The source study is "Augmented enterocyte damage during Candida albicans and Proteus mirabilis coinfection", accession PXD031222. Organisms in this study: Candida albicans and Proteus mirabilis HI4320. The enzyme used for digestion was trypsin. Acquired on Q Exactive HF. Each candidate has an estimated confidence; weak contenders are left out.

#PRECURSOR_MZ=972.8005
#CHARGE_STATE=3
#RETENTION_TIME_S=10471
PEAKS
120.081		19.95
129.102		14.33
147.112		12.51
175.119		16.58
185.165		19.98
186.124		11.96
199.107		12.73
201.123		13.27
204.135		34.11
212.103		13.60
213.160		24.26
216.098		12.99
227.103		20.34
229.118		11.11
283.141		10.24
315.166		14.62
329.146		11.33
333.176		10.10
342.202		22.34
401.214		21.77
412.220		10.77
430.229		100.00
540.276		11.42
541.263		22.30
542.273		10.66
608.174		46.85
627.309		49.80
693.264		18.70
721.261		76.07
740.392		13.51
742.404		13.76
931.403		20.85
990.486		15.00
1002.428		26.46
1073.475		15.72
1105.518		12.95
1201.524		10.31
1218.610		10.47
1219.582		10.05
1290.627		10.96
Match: C[Pyro-carbamidomethyl]PDHDIPLAAQTVSQMVDNVLAQPEGK, probability 0.35
Ions assigned: 147.112: y1 | 204.135: y2 | 333.176: y3 | 430.229: y4 | 315.166: y6 2+ | 742.404: y7 | 608.174: b5 | 721.261: b6 | 931.403: b8 | 1002.428: b9 | 1073.475: b10 | 1201.524: b11 | 129.102: y1-H2O | 186.124: y2-H2O | 412.220: y4-H2O | 540.276: y5-H2O | 541.263: y5-NH3 | 693.264: a6 | 185.165: internal VL-CO | 199.107: internal PE-CO | 201.123: internal TV | 213.160: internal VL | 216.098: internal SQ | 227.103: internal PE | 229.118: internal DI | 329.146: internal VDN